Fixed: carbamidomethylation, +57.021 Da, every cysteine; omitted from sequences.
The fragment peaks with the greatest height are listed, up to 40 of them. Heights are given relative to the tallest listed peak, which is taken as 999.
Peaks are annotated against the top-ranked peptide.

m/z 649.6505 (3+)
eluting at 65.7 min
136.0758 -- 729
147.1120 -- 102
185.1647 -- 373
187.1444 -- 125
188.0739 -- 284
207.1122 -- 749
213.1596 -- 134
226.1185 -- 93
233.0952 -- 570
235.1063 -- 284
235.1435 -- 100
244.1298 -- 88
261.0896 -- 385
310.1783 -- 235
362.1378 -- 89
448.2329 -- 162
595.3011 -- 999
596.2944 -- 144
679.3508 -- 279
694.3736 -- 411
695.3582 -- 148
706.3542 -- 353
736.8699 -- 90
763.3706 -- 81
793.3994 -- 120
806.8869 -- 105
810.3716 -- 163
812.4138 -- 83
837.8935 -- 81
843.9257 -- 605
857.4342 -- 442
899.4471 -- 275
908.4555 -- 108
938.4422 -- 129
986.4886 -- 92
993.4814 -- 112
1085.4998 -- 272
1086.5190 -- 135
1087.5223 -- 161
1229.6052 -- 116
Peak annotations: 448.2329 = y3; 595.3011 = y4; 694.3736 = y5; 857.4342 = y6; 986.4886 = y7; 1229.6052 = y9; 679.3508 = y10²⁺; 736.8699 = y11²⁺; 793.3994 = y12²⁺; 843.9257 = y13²⁺; 908.4555 = y14²⁺; 261.0896 = b2; 362.1378 = b3; 806.8869 = b13²⁺; 899.4471 = y14-H2O²⁺; 233.0952 = a2; 244.1298 = internal DK; 136.0758 = Imm-Y
Sequences that fit:
1. METLDKDKEYVFICR (near certain)
Mods: only the fixed ones | Theoretical neutral mass: 1945.9278 Da | Mass error: +1.0 ppm | Backbone bonds with an ion: 12 of 14 | Source protein: Putative sulfurtransferase YtwF (ytwF, O32072) | Residues whose order the peaks leave open: D7-K8, C14-R15

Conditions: Species listed for the study: Escherichia coli and Bacillus subtilis subsp. subtilis 6051-HGW. Recorded for this sample: strain: ATCC 6051; material: cells; medium: Bacillus minimal medium with glucose; treatment: glucose-2-13C labeling; dose: 0% 13C2 glucose (natural abundance). Proteolysis was carried out with trypsin. How were the spectra acquired? On Q Exactive Plus, using HCD.